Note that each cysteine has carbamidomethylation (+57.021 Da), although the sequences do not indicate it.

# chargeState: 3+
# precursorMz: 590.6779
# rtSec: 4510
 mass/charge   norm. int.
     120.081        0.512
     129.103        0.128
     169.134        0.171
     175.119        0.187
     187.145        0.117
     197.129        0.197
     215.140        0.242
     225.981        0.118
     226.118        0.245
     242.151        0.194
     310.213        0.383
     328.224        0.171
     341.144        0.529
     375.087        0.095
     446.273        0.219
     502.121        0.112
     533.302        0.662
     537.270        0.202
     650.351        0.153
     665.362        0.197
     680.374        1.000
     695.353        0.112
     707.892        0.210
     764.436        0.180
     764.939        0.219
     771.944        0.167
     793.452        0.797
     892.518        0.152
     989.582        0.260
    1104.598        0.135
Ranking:
- LTIIPQDPVLFSGTLR 0.99
Molecular formula: C82H136N20O23
Monoisotopic mass: 1769.0087 Da
Cleavages seen: 11 of 15
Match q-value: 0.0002
Neutral mass: 1769.012 Da
Order taken from the database: L1-T2, P5-Q6, G13-L15
What each peak is: 175.119: y1 | 446.273: y4 | 533.302: y5 | 680.374: y6 | 793.452: y7 | 892.518: y8 | 989.582: y9 | 1104.598: y10 | 665.362: y12++ | 215.140: b2 | 328.224: b3 | 197.129: b2-H2O | 310.213: b3-H2O | 187.145: a2 | 226.118: internal PQ | 341.144: internal PQD | 537.270: internal PQDPV | 650.351: internal PQDPVL | 120.081: imm(F)

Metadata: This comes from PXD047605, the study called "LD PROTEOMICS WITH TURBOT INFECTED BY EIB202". Sampled organism(s): Scophthalmus maximus. Sample conditions: material: liver lipid droplets; time: 48 hours post-injection; treatment: PBS injection (control). Proteolysis was carried out with trypsin. Instrument and fragmentation method: Q Exactive HF, HCD.